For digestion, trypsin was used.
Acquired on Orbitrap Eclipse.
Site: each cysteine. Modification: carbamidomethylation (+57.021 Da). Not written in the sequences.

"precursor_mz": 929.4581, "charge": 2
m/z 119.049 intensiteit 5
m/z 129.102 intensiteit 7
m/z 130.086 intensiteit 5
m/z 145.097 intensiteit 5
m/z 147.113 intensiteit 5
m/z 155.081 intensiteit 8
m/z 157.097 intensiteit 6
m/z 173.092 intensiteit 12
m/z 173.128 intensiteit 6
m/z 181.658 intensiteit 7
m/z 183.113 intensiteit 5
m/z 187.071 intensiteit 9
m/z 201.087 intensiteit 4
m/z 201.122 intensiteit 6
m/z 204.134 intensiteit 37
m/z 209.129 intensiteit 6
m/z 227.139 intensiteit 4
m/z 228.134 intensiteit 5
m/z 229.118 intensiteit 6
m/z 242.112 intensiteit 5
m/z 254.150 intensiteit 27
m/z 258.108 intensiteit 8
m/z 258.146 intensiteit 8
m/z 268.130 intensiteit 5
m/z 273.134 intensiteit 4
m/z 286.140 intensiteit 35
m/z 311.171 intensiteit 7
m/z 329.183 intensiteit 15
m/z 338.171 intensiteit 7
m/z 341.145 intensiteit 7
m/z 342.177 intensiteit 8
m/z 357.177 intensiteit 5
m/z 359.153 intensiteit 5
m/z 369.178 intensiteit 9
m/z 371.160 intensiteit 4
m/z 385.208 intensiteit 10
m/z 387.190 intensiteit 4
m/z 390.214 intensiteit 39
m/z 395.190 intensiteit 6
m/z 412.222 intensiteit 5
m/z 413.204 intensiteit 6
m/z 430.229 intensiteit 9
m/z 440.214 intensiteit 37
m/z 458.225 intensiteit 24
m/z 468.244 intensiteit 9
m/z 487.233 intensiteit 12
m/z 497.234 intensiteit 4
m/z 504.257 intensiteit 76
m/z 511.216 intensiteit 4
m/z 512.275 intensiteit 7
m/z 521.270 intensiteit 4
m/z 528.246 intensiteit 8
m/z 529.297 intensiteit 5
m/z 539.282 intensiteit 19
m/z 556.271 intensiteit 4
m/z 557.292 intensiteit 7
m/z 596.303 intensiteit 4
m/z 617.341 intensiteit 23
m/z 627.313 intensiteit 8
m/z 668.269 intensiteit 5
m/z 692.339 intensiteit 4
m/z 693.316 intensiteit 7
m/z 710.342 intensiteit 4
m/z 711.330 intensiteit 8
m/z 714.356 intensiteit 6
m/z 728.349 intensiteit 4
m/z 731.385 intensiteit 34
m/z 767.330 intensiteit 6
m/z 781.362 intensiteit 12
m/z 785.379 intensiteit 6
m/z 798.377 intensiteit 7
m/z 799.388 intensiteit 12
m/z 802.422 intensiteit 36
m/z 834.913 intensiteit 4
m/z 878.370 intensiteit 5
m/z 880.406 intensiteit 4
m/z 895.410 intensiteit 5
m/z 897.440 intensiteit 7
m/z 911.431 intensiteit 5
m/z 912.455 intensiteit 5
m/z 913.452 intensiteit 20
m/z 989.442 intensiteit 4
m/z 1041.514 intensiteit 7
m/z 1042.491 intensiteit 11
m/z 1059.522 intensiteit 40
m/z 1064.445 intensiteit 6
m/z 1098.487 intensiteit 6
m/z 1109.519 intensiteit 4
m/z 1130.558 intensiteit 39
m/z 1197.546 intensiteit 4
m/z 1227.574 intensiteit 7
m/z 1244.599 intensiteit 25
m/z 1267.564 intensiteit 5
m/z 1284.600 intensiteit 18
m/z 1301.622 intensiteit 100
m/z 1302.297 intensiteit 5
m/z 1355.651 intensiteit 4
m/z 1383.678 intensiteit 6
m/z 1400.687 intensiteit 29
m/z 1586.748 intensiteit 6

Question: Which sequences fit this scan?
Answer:
- ATVGEVGNAEQANINWGK (99%)

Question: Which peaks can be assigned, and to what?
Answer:
y1-H2O 129.10
y1-NH3 130.09
a2 145.10
y1 147.11
b2-H2O 155.08
int(VG) 157.10
b2 173.09
int(TV-CO) 173.13
int(TV-H2O) 183.11
int(GE) 187.07
int(AE) 201.09
int(TV) 201.12
y2 204.13
int(NI) 228.13
int(EV) 229.12
b3-H2O 254.15
int(EQ) 258.11
int(TVG) 258.15
int(VGE-H2O) 268.13
int(VGE) 286.14
b4-H2O 311.17
b4 329.18
int(NIN) 342.18
int(VGEV) 385.21
int(TVGE) 387.19
y3 390.21
a5 430.23
b5-H2O 440.21
b5 458.23
y4-NH3 487.23
y4 504.26
a6 529.30
b6-H2O 539.28
b6 557.29
b7-H2O 596.30
y5 617.34
y13-NH3^2+ 692.34
b8-H2O 710.34
b8-NH3 711.33
y6-NH3 714.36
y6 731.39
b9 799.39
y7 802.42
y8-NH3 913.45
y9-H2O 1041.51
y9-NH3 1042.49
y9 1059.52
b12-H2O 1109.52
y10 1130.56
y11-NH3 1227.57
y11 1244.60
y12-NH3 1284.60
y12 1301.62
y13 1400.69
y15 1586.75

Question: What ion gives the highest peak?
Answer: m/z 1301.622 is y12: the last 12 residues (GNAEQANINWGK), charge 1+.

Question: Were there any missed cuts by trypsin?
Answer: No missed cleavages.

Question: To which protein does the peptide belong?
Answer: Large ribosomal subunit protein uL2 (rplB, P9WHA5), residues 191 to 208.

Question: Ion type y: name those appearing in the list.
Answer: y1, y2, y3, y4, y5, y6, y7, y9, y10, y11, y12, y13 and y15.